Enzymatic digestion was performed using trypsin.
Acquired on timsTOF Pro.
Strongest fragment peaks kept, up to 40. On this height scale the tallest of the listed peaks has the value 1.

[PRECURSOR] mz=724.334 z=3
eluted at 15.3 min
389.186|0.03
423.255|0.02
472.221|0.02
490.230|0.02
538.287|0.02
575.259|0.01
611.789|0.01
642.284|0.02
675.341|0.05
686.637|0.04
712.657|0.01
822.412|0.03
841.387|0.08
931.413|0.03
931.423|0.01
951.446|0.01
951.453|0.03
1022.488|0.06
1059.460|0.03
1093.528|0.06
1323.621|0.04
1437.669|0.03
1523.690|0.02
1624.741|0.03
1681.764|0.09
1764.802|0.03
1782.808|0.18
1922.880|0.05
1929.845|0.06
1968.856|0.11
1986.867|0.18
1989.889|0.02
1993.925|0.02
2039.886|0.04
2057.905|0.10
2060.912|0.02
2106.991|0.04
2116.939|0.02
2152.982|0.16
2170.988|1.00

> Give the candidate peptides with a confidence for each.
#1 LAGM[Oxidation]TGTAETEAAEFHDIYK 0.99

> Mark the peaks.
389.186 = b4 | 423.255 = y3 | 472.221 = b5-H2O | 490.230 = b5 | 538.287 = y4 | 611.789 = y10²⁺ | 675.341 = y5 | 686.637 = y19³⁺ | 822.412 = y6 | 841.387 = y15²⁺ | 931.413 = b18²⁺ | 931.423 = b10-H2O | 951.453 = y7 | 1022.488 = y8 | 1093.528 = y9 | 1323.621 = y11 | 1523.690 = y13 | 1624.741 = y14 | 1681.764 = y15 | 1764.802 = y16-H2O | 1782.808 = y16 | 1922.880 = y18-CH4SO | 1929.845 = y17 | 1968.856 = y18-H2O | 1986.867 = y18 | 2039.886 = y19-H2O | 2057.905 = y19 | 2170.988 = precursor